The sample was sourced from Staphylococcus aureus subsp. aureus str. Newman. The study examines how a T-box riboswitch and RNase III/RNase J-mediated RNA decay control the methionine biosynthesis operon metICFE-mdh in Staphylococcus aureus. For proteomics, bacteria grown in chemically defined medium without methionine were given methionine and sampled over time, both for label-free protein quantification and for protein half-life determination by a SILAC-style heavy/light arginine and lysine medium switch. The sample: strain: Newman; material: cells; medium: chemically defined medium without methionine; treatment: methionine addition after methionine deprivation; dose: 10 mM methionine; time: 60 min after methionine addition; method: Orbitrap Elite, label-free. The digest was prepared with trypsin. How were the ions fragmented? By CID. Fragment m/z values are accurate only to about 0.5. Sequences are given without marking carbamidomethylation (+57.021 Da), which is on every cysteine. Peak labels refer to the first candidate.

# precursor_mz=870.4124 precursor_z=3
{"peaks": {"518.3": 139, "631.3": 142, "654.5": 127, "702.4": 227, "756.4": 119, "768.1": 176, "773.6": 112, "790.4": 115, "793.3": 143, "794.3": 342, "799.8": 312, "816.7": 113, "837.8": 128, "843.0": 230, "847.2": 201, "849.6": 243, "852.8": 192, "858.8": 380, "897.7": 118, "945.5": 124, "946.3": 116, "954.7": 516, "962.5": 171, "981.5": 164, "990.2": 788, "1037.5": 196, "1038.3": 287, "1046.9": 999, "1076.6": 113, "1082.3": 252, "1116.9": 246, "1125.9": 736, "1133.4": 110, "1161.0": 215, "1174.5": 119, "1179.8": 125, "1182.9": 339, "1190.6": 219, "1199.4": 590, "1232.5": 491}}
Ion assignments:
| m/z | ion |
|---|---|
| 1179.8 | y10+ |
| 897.7 | y15++ |
| 990.2 | y17++ |
| 1046.9 | y18++ |
| 1082.3 | y19++ |
| 1125.9 | y20++ |
| 1199.4 | y21++ |
| 799.8 | y21+++ |
| 518.3 | b5+ |
| 631.3 | b6+ |
| 773.6 | b14++ |
| 847.2 | b15++ |
| 1076.6 | b19++ |
| 1133.4 | b20++ |
| 1182.9 | b21++ |
| 1232.5 | b22++ |
| 702.4 | y6+ or b7+ |
| 945.5 | b17-H2O++ or y16-H2O++ |
| 954.7 | y16++ or b17++ |
Shortlist: {"VLM(ox)SALANAEHNYDM(ox)NTDELVVK": "99%"}
Chemical formula: C110H177N29O40S2
Precursor error: +0.2 ppm
Explained intensity: 61%
Protein: Large ribosomal subunit protein uL22 (rplV, A6QJ87)
Location: 50-72
Taxon: Staphylococcus aureus
Precursor neutral mass: 2608.215 Da
Order not fixed by the main ion series: V1-L2, A7-N8, A9-Y13, N16-E19